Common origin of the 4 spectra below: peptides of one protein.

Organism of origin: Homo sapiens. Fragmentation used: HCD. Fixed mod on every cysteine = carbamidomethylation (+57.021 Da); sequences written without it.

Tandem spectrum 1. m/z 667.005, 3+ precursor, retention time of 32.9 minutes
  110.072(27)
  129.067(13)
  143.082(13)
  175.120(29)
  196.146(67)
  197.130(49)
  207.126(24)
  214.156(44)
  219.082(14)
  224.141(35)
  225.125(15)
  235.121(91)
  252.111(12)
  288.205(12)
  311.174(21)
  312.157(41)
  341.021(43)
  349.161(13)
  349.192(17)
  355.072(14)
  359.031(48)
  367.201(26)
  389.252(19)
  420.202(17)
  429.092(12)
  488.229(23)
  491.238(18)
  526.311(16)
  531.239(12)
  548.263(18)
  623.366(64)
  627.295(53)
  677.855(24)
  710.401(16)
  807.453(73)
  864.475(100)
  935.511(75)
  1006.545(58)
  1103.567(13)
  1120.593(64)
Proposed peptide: QLSMGQPHNAAGPSPHTLR
Probability: 99%
Runners-up: nothing close
Identified fragments:
  110.072(27) = immonium H
  129.067(13) = internal AG
  143.082(13) = internal AA
  175.120(29) = y1
  196.146(67) = ?
  197.130(49) = ?
  207.126(24) = internal PH-CO
  214.156(44) = a2
  219.082(14) = internal SM
  224.141(35) = b2-H2O
  225.125(15) = b2-NH3
  235.121(91) = internal PH
  252.111(12) = internal HN
  288.205(12) = y2
  311.174(21) = b3-H2O
  312.157(41) = b3-NH3
  341.021(43) = ?
  349.161(13) = ?
  349.192(17) = ?
  355.072(14) = ?
  359.031(48) = ?
  367.201(26) = ?
  389.252(19) = y3
  420.202(17) = internal GQPH
  429.092(12) = ?
  488.229(23) = b9-H2O 2+
  491.238(18) = internal PHNAA
  526.311(16) = y4
  531.239(12) = ?
  548.263(18) = internal PHNAAG
  623.366(64) = y5
  627.295(53) = b6-H2O
  677.855(24) = y13 2+
  710.401(16) = y6
  807.453(73) = y7
  864.475(100) = y8
  935.511(75) = y9
  1006.545(58) = y10
  1103.567(13) = y11-NH3
  1120.593(64) = y11

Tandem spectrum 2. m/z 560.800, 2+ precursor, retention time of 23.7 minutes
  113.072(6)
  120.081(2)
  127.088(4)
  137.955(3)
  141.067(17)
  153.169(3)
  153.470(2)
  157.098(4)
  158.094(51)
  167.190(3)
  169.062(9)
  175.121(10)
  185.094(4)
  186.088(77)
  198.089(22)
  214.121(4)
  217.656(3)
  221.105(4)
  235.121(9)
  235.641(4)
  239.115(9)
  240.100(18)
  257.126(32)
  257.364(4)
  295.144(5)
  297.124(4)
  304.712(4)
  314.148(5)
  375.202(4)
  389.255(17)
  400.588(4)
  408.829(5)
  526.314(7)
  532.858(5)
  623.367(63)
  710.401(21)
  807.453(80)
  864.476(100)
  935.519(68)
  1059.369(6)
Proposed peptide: NAAGPSPHTLR
Probability: 99%
Runners-up: nothing close
Identified fragments:
  113.072(6) = ?
  120.081(2) = ?
  127.088(4) = ?
  137.955(3) = ?
  141.067(17) = ?
  153.169(3) = ?
  153.470(2) = ?
  157.098(4) = internal PS-CO
  158.094(51) = a2
  167.190(3) = ?
  169.062(9) = b2-NH3
  175.121(10) = y1
  185.094(4) = internal PS
  186.088(77) = b2
  198.089(22) = ?
  214.121(4) = ?
  217.656(3) = ?
  221.105(4) = ?
  235.121(9) = internal PH
  235.641(4) = ?
  239.115(9) = b3-H2O
  240.100(18) = b3-NH3
  257.126(32) = b3
  257.364(4) = ?
  295.144(5) = ?
  297.124(4) = b4-NH3
  304.712(4) = ?
  314.148(5) = b4
  375.202(4) = ?
  389.255(17) = y3
  400.588(4) = ?
  408.829(5) = ?
  526.314(7) = y4
  532.858(5) = ?
  623.367(63) = y5
  710.401(21) = y6
  807.453(80) = y7
  864.476(100) = y8
  935.519(68) = y9
  1059.369(6) = ?

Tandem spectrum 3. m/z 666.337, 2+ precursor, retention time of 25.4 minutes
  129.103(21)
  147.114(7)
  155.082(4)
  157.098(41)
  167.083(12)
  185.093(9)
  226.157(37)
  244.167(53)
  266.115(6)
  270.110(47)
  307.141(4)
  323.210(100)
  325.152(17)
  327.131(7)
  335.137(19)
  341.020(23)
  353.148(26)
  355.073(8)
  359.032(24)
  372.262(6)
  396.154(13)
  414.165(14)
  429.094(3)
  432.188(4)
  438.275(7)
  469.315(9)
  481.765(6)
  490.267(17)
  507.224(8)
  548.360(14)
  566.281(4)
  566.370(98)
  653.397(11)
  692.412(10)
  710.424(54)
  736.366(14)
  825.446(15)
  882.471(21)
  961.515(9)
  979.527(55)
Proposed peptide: [Gln->pyro-Glu]-QGPSPGDGSPPKPK
Probability: 99%
Runners-up: nothing close
Identified fragments:
  129.103(21) = y1-H2O
  147.114(7) = y1
  155.082(4) = internal GP
  157.098(41) = internal PS-CO
  167.083(12) = internal PS-H2O
  185.093(9) = internal PS
  226.157(37) = y2-H2O
  244.167(53) = y2
  266.115(6) = b3
  270.110(47) = internal PGD
  307.141(4) = ?
  323.210(100) = internal PPK
  325.152(17) = a4
  327.131(7) = internal PGDG
  335.137(19) = b4-H2O
  341.020(23) = ?
  353.148(26) = b4
  355.073(8) = ?
  359.032(24) = ?
  372.262(6) = y3
  396.154(13) = ?
  414.165(14) = internal PGDGS
  429.094(3) = ?
  432.188(4) = b5-H2O
  438.275(7) = ?
  469.315(9) = y4
  481.765(6) = ?
  490.267(17) = y10 2+
  507.224(8) = b6
  548.360(14) = ?
  566.281(4) = ?
  566.370(98) = y5
  653.397(11) = y6
  692.412(10) = y7-H2O
  710.424(54) = y7
  736.366(14) = ?
  825.446(15) = y8
  882.471(21) = y9
  961.515(9) = y10-H2O
  979.527(55) = y10

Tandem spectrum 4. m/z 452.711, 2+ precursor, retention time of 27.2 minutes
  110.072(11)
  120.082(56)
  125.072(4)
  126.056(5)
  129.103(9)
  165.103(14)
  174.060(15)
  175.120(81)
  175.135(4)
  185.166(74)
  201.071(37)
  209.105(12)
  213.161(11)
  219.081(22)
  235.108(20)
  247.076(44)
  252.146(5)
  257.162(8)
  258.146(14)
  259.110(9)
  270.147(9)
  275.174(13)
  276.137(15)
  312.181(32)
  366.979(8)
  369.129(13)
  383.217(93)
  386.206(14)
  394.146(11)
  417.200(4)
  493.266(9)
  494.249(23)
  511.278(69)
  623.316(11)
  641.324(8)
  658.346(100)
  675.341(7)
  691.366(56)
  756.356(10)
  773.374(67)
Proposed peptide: MDFQAHR
Probability: 99%
Runners-up: nothing close
Identified fragments:
  110.072(11) = immonium H
  120.082(56) = immonium F
  125.072(4) = ?
  126.056(5) = ?
  129.103(9) = ?
  165.103(14) = ?
  174.060(15) = ?
  175.120(81) = y1
  175.135(4) = ?
  185.166(74) = ?
  201.071(37) = ?
  209.105(12) = internal AH
  213.161(11) = ?
  219.081(22) = a2
  235.108(20) = ?
  247.076(44) = b2
  252.146(5) = ?
  257.162(8) = ?
  258.146(14) = ?
  259.110(9) = ?
  270.147(9) = ?
  275.174(13) = ?
  276.137(15) = internal FQ
  312.181(32) = y2
  366.979(8) = ?
  369.129(13) = ?
  383.217(93) = y3
  386.206(14) = ?
  394.146(11) = b3
  417.200(4) = ?
  493.266(9) = y4-H2O
  494.249(23) = y4-NH3
  511.278(69) = y4
  623.316(11) = ?
  641.324(8) = y5-NH3
  658.346(100) = y5
  675.341(7) = ?
  691.366(56) = ?
  756.356(10) = ?
  773.374(67) = y6

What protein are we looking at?
Rho GTPase-activating protein 17 (ARHGAP17, Q68EM7).

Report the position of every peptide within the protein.
MDFQAHR (503-509), QGPSPGDGSPPKPK (567-580), QLSMGQPHNAAGPSPHTLR (612-630), NAAGPSPHTLR (620-630).

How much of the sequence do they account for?
The sequence coverage is 40 of 881 residues, equal to 5%.